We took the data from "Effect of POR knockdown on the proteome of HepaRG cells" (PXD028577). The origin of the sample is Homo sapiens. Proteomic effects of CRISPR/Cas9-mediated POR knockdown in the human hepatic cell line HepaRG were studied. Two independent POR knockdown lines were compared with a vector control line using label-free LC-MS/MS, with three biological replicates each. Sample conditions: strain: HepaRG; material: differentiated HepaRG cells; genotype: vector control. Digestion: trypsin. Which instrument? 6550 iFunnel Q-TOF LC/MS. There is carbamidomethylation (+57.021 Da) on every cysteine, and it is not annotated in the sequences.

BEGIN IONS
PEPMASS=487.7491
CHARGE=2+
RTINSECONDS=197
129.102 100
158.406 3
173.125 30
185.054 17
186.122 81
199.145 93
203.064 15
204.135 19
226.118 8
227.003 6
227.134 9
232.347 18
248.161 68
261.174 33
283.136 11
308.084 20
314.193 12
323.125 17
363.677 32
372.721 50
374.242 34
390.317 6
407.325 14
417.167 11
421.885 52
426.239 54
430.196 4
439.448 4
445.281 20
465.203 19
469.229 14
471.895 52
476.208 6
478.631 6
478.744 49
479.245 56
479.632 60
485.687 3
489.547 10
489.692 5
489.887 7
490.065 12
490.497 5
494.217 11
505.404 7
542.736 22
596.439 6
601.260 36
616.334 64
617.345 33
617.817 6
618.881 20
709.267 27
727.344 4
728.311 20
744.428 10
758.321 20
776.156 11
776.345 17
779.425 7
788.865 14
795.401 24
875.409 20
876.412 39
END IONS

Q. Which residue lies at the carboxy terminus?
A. K = lysine.

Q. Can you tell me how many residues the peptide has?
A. 10 amino acid residues.

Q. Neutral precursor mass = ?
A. 973.484 Da, obtained as 2 × (m/z − 1.00728).

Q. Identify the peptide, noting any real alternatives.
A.
  DDKGNAIGGK, probability 99%

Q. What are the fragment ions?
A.
129.10	y1-H2O
203.06	a2
204.14	y2
372.72	y8^2+
374.24	y4
445.28	y5
478.74	precursor-H2O^2+
479.25	precursor-H2O^2+ isotope
601.26	b6
616.33	y7
744.43	y8

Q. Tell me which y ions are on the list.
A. y2, y4, y5, y7 and y8.

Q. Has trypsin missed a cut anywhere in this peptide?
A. Total missed: 1 (after K3).